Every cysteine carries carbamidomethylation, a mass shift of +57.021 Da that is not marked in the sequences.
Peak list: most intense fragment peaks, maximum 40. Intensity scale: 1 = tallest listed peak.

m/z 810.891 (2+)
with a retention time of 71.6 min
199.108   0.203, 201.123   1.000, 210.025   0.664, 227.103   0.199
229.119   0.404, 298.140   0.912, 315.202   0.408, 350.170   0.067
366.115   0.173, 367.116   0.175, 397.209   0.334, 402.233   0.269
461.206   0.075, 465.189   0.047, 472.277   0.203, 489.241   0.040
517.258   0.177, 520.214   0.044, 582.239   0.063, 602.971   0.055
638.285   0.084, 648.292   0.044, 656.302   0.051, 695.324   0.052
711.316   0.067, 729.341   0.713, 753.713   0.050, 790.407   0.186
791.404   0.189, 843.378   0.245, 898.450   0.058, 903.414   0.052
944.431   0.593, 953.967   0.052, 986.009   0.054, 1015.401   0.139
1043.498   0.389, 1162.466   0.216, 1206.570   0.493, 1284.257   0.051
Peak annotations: 315.202 = y3, 402.233 = y4, 517.258 = y5, 729.341 = y7, 843.378 = y8, 944.431 = y9, 1043.498 = y10, 1206.570 = y11, 229.119 = b2, 298.140 = b3-H2O, 397.209 = b4-H2O, 201.123 = a2, 350.170 = int(SVY)
Proposed peptide: DISVYVTNPDDSPAK
Reliability: very high
Alternative assignments: none
PTMs: none; Elemental formula: C70H109N17O27; Theoretical neutral mass: 1619.7679 Da; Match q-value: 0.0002; Precursor neutral mass: 1619.767 Da; Order taken from the database: D1-I2, S3-V4, P9-D10, P13-K15

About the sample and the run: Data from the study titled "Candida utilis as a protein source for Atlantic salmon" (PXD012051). Species: Salmo salar. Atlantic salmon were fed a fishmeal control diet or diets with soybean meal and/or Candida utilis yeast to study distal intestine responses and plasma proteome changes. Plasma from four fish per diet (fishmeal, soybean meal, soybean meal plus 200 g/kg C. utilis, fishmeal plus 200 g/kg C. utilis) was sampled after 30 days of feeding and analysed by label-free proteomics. Recorded for this sample: material: blood plasma. Enzymatic digestion was performed using trypsin. What were the spectra measured on? Q Exactive.